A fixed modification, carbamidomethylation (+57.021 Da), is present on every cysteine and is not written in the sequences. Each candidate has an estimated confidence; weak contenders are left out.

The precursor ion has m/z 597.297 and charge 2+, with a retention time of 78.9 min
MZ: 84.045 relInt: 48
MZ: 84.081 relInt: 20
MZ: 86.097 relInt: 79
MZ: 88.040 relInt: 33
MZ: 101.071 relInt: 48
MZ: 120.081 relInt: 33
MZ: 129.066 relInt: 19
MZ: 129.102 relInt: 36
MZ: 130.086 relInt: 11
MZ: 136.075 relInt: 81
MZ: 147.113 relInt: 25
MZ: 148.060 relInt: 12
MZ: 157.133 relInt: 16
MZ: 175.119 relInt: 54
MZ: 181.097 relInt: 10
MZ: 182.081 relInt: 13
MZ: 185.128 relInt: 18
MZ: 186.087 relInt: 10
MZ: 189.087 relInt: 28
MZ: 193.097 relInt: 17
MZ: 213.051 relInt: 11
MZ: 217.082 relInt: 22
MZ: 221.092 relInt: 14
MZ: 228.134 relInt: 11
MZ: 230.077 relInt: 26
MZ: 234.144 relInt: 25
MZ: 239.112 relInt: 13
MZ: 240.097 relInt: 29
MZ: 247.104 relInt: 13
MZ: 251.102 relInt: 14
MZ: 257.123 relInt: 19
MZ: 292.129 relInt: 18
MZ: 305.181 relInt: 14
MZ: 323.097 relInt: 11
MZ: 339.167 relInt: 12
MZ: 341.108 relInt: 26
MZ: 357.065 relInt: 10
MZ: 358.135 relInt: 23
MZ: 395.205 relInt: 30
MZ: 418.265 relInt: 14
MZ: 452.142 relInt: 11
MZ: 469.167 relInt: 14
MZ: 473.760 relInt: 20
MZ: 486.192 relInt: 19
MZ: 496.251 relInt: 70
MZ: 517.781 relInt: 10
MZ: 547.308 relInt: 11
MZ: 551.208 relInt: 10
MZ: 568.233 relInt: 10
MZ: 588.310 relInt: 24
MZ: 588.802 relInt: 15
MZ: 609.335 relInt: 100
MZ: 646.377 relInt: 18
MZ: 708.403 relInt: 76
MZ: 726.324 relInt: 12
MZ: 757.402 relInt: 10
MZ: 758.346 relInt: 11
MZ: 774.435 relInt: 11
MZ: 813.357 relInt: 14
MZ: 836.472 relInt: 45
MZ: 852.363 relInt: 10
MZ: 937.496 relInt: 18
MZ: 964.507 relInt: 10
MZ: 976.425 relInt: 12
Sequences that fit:
1. DNQQVITGYR	secure
Calculated monoisotopic mass: 1192.5836 Da
Share of listed intensity explained: 55%
Neutral mass: 1192.579 Da
Residues the ladder does not order: D1-N2, G8-Y9
Fragment matches: 84.045 Imm-Q-NH3 | 86.097 Imm-L/I | 88.040 a1 | 101.071 Imm-Q | 136.075 Imm-Y | 175.119 y1 | 193.097 internal GY-CO | 213.051 b2-NH3 | 221.092 internal GY | 228.134 internal QV | 230.077 b2 | 257.123 internal QQ | 341.108 b3-NH3 | 358.135 b3 | 395.205 y3 | 469.167 b4-NH3 | 473.760 y8-H2O++ | 486.192 b4 | 496.251 y4 | 568.233 b5-NH3 | 609.335 y5 | 708.403 y6

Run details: The sample analysed here came from Phormidium sp. OSCR. Experimental condition: material: cell pellet; treatment: 13C-bicarbonate (2% 13C); setting: stirred photobioreactor, 16:8 h light:dark. The sample was digested using trypsin. The fragmentation method was HCD, and the measurements were made on Q Exactive.